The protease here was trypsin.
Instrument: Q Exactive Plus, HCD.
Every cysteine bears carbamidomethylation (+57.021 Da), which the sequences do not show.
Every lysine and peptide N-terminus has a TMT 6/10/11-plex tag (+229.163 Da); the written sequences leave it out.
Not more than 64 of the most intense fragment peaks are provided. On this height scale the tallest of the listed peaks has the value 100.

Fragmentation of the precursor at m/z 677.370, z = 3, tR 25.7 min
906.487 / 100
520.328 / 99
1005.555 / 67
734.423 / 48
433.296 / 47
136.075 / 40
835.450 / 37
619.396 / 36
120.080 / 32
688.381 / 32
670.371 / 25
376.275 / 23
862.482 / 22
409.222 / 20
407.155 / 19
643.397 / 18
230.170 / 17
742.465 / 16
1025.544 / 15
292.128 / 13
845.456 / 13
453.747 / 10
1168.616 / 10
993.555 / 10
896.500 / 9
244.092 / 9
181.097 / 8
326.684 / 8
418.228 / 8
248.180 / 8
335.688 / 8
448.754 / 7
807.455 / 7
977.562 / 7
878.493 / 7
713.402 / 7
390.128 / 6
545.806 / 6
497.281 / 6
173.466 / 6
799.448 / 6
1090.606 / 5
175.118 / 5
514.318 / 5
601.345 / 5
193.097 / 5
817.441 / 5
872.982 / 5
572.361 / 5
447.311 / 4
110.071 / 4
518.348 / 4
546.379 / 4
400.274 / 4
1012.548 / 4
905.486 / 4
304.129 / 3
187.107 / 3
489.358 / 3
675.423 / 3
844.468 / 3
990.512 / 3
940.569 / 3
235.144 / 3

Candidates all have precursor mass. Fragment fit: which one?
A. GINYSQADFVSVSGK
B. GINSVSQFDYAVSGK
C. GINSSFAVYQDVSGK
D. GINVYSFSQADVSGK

C: GINSSFAVYQDVSGK. Compare the matched b and y ions: 6 for A, 7 for B, 15 for C and 7 for D.

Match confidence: high, 99%
Explained peaks: 120.08: imm F, 136.08: imm Y, 187.11: int(VS), 230.17: cleaved tag, 244.09: int(QD), 292.13: int(YQ), 376.28: y1, 400.27: b2, 407.16: int(YQD), 433.30: y2, 514.32: b3, 520.33: y3, 601.35: b4, 619.40: y4, 670.37: b5-H2O, 688.38: b5, 734.42: y5, 807.46: a6, 817.44: b6-H2O, 835.45: b6, 844.47: y6-H2O, 845.46: y6-NH3, 862.48: y6, 878.49: a7, 906.49: b7, 977.56: a8, 1005.56: b8, 1025.54: y7, 1168.62: b9